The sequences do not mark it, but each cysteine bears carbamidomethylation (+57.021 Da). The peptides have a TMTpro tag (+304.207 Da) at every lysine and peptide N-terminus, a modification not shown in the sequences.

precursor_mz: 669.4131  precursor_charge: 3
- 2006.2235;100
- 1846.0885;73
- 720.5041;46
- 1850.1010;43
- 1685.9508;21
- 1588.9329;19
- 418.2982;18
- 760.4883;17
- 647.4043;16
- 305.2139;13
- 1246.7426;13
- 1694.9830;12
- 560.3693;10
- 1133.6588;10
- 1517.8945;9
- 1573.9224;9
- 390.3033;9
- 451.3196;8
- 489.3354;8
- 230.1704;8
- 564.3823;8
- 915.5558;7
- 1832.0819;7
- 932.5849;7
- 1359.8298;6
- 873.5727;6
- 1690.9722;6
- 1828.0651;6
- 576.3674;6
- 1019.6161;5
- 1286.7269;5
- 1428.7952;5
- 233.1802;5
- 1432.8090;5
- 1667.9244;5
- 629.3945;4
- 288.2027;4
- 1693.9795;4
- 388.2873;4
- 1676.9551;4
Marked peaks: y(1) +K (451.3196), y(3) +LR (720.5041), y(5) +PD (932.5849), y(6) +S (1019.6161), y(7) +N (1133.6588), y(8) +L (1246.7426), y(9) +I (1359.8298), y(11) +SA (1517.8945), y(12) +A (1588.9329), b(1) +I (418.2982), b(2) +A (489.3354), b(3) +S (576.3674), b(4) +A (647.4043), b(5) +I (760.4883), b(6) +L (873.5727), b(10) (1286.7269), y(5)-NH3 (915.5558), b(4)-H2O (629.3945), a(1) (390.3033), precursor (2006.2235), whole tag (305.2139)
Interpretation: IASAILNSPDLRK, 0.99
Modified residues: only the fixed ones | Molecular formula: C77[13C]14H158N20[15N]4O25 | Calculated mass: 2005.2181 Da | Precursor error: -0.3 ppm | Intensity explained: 58% | Bonds covered: 10 of 12 | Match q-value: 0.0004 | Species: Python bivittatus | Neutral mass: 2005.217 Da | Order not shown by the fragments: P9-D10, L11-R12

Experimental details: The sample material stems from Python bivittatus. Conditions of this sample: material: heart ventricle tissue; mixed: pooled feeding timepoints (TMT multiplex). The digestion used trypsin. Note that the instrument was Q Exactive HF-X. These are deconvoluted peaks, so an ion of higher charge, the precursor included, can appear at its 1+ m/z.